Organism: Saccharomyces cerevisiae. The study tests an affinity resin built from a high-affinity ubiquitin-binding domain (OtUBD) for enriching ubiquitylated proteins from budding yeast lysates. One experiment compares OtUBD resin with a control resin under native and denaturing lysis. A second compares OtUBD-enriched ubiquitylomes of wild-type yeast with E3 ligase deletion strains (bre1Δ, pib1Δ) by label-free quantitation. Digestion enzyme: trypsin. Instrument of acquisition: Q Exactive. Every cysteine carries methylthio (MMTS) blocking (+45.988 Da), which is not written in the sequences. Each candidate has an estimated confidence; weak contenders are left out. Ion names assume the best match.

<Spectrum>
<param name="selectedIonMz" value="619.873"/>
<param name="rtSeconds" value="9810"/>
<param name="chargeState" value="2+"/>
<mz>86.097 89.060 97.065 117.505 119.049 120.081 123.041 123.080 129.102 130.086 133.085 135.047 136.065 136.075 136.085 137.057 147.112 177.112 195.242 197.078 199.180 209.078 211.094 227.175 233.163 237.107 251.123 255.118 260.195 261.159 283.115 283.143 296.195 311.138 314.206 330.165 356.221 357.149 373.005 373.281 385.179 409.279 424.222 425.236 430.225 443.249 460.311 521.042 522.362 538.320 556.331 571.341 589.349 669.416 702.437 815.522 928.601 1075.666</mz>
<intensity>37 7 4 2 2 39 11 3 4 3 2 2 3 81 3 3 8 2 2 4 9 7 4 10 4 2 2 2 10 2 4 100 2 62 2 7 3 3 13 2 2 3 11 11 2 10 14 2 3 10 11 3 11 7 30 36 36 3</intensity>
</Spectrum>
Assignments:
147.112  y1
260.195  y2
373.281  y3
460.311  y4
589.349  y5
702.437  y6
815.522  y7
928.601  y8
1075.666  y9
311.138  b2
424.222  b3
129.102  y1-H2O
130.086  y1-NH3
571.341  y5-H2O
283.143  a2
199.180  internal-IL-CO
227.175  internal-IL
233.163  internal-FI-CO
261.159  internal-FI
296.195  internal-SLI-H2O
314.206  internal-SLI
330.165  internal-LES
443.249  internal-LLES
86.097  Imm-L/I
120.081  Imm-F
136.075  Imm-Y
Proposed peptide: YFILLESLIK 99%
Molecular formula: C62H99N11O15 | Calculated mass: 1237.7322 Da | Bonds covered: 9 of 9 | Source protein: Isoleucine--tRNA ligase, cytoplasmic (ILS1, P09436) | Residues: 254-263 | Taxon: Saccharomyces cerevisiae | Precursor neutral mass: 1237.731 Da